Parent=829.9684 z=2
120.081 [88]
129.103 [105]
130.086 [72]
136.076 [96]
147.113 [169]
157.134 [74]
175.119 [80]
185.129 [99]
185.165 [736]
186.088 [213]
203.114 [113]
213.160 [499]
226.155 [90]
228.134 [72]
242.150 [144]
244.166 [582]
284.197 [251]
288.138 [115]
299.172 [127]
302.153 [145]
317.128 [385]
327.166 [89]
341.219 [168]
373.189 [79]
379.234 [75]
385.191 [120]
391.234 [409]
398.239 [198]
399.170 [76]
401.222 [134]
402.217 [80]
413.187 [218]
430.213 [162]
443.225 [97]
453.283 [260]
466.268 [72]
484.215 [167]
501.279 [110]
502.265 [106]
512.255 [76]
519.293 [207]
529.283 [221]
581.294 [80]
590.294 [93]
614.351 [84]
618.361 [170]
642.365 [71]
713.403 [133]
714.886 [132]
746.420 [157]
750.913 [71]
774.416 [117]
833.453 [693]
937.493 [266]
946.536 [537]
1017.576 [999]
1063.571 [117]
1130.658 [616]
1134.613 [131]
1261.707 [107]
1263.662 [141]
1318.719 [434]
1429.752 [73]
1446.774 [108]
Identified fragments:
147.113 y1 +K
244.166 y2 +P
391.234 y3 +F
519.293 y4 +Q
618.361 y5 +V
746.420 y6 +Q
833.453 y7 +S
946.536 y8 +I
1017.576 y9 +A
1130.658 y10 +I
1261.707 y11 +M
1318.719 y12 +G
1446.774 y13 +Q
213.160 b2 +VL
341.219 b3 +Q
398.239 b4 +G
529.283 b5 +M
642.365 b6 +I
713.403 b7 +A
129.103 y1-H2O
130.086 y1-NH3
226.155 y2-H2O
501.279 y4-H2O
502.265 y4-NH3
1429.752 y13-NH3
714.886 y13-H2O 2+
512.255 b5-NH3
185.165 a2
157.134 int. IA-CO
185.129 int. IA
186.088 int. QG
228.134 int. QV
242.150 int. LQ
299.172 int. LQG
302.153 int. GMI
317.128 int. QGM
373.189 int. QFP
430.213 int. LQGM
443.225 int. SQVQ
120.081 imm F
Assignment: VLQGMIAISQVQFPK
Confidence in the match: 0.99
Modifications: none
Formula: C76H127N19O20S
Calculated monoisotopic mass: 1657.9225 Da
Error: -0.2 ppm
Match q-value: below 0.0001
Protein match: Peptidase M24 (Pden_2193, A1B441)
Taxon: Paracoccus denitrificans
Probably mixed in: VIAIEAGQAIIDVGYK (2+), giving b3 284.197, y4 466.268, y5 581.294, y11 1134.613, y12 1263.662

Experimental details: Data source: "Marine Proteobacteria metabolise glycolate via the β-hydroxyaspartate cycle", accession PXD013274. The biological source of the sample is Paracoccus denitrificans PD1222. Sample conditions: strain: PD1222; material: cells; time: mid-exponential phase; extract: SDS lysate, tryptic peptides (SP3). Digested with trypsin. Instrument of acquisition: Q Exactive.